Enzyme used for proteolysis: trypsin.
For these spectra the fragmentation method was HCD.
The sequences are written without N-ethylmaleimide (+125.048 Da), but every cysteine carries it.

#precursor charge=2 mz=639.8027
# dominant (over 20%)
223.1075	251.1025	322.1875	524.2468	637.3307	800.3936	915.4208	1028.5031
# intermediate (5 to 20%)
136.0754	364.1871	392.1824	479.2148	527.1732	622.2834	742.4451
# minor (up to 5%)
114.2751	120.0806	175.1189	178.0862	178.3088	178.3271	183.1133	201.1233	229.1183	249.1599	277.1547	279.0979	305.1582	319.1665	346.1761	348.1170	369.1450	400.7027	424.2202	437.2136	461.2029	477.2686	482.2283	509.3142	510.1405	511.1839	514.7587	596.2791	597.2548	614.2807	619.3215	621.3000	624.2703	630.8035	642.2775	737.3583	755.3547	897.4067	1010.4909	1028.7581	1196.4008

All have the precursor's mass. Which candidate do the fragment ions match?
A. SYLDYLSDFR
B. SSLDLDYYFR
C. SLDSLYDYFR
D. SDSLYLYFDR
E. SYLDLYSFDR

Answer: A (SYLDYLSDFR). Looking at matched b and y ions, we get 16 for A, 3 for B, 5 for C, 3 for D and 13 for E.

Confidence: high, 99%
Marked peaks: {"a2": 223.11, "y7": 915.42, "y8": 1028.50, "b2": 251.10, "y6": 800.39, "y2": 322.19, "y5": 637.33, "y4": 524.25, "imm. Y": 136.08, "b4": 479.21, "b3": 364.19, "int YLD": 392.18, "int LD": 229.12, "y3": 437.21, "b4-H2O": 461.20, "y1": 175.12, "b5": 642.28, "b5-H2O": 624.27, "int YL-CO": 249.16, "int LS": 201.12, "y8-H2O": 1010.49, "int YL": 277.15, "b3-H2O": 346.18, "y7-H2O": 897.41, "y8++": 514.76, "y5++": 319.17, "y6++": 400.70, "b6": 755.35, "imm. F": 120.08, "parent-H2O++": 630.80, "y2-NH3": 305.16, "int DY": 279.10, "int LS-H2O": 183.11, "y5-H2O": 619.32, "a5": 614.28}